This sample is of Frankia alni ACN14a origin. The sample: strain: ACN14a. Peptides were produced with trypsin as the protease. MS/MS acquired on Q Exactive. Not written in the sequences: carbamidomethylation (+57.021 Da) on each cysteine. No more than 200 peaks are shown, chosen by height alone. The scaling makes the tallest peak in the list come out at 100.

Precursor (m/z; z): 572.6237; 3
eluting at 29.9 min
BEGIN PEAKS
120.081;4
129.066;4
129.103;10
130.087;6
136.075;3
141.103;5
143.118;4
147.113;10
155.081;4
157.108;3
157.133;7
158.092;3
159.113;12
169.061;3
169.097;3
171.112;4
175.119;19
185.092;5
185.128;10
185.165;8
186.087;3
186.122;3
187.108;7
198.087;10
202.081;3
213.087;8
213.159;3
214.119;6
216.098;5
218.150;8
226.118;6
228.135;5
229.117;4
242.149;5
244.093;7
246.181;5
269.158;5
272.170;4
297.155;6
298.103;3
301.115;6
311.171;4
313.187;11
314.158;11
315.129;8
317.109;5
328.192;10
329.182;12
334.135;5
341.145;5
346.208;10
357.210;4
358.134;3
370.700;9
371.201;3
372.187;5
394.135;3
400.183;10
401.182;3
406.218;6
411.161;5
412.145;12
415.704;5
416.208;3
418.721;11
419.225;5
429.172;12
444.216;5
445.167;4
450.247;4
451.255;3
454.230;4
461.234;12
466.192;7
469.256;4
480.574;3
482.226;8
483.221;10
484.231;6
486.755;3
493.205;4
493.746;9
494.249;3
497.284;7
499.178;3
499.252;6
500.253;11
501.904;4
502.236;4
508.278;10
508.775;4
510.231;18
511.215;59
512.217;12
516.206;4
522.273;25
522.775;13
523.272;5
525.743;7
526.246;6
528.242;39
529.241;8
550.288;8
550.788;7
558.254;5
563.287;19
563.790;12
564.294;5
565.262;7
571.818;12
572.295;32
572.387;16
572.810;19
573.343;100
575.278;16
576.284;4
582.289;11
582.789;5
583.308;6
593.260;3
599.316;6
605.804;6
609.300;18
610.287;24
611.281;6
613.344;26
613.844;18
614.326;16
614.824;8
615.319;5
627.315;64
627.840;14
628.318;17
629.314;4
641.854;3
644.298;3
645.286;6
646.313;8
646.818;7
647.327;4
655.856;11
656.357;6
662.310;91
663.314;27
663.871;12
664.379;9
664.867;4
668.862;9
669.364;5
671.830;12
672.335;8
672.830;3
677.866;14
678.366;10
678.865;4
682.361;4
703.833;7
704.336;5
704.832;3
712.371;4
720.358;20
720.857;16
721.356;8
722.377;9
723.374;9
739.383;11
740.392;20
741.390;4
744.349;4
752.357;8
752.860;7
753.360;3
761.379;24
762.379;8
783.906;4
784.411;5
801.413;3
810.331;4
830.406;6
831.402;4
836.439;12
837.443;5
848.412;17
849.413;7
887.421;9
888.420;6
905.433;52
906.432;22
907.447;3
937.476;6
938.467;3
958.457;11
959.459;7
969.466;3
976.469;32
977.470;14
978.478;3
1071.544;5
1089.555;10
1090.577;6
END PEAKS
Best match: QGENVVIAGSVSNDQAK (firm)
Molecular formula: C70H118N22O28
Calculated monoisotopic mass: 1714.8486 Da
Matched intensity: 49%
Protein: Anti-oxydant protein, AhpC/TSA family (FRAAL0302, Q0RTW8)
Residues: 182-198
Order taken from the database: Q1-G2
Marked peaks: 129.066 is AG internal, 129.103 is y1-H2O, 130.087 is y1-NH3, 147.113 is y1, 157.133 is IA-CO internal, 158.092 is a2, 159.113 is SV-CO internal, 169.061 is b2-NH3, 169.097 is SV-H2O internal, 185.128 is IA internal, 185.165 is VI-CO internal, 186.087 is b2, 186.122 is NV-CO internal, 187.108 is SV internal, 198.087 is AGS-H2O internal, 202.081 is SN internal, 213.159 is VI internal, 214.119 is NV internal, 216.098 is AGS internal, 218.150 is y2, 242.149 is IAG internal, 244.093 is EN internal, 298.103 is b3-NH3, 301.115 is GEN internal, 313.187 is NVV internal, 315.129 is b3, 317.109 is SND internal, 329.182 is y3-NH3, 346.208 is y3, 358.134 is NDQ internal, 372.187 is y7-H2O^2, 400.183 is GENV internal, 401.182 is GENV internal iso1, 411.161 is b4-H2O, 412.145 is b4-NH3, 415.704 is y8-H2O^2, 416.208 is y8-H2O^2 iso1, 429.172 is b4, 445.167 is SNDQ internal, 461.234 is y4, 510.231 is b5-H2O, 511.215 is b5-NH3, 512.217 is b5-NH3 iso1, 528.242 is b5, 529.241 is b5 iso1, 558.254 is y5-NH3, 575.278 is y5, 576.284 is y5 iso1, 599.316 is a6, 609.300 is b6-H2O, 610.287 is b6-NH3, 627.315 is b6, 628.318 is b6 iso1, 644.298 is y6-H2O, 645.286 is y6-NH3, 662.310 is y6, 663.314 is y6 iso1, 722.377 is b7-H2O, 740.392 is b7, 741.390 is b7 iso1, 744.349 is y7-NH3, 761.379 is y7, 762.379 is y7 iso1, 830.406 is y8-H2O, 831.402 is y8-H2O iso1, 848.412 is y8, 849.413 is y8 iso1, 887.421 is y9-H2O, 888.420 is y9-H2O iso1, 905.433 is y9, 906.432 is y9 iso1, 937.476 is b10-H2O, 958.457 is y10-H2O, 959.459 is y10-H2O iso1, 976.469 is y10, 977.470 is y10 iso1, 978.478 is y10 iso2, 1071.544 is y11-H2O, 1089.555 is y11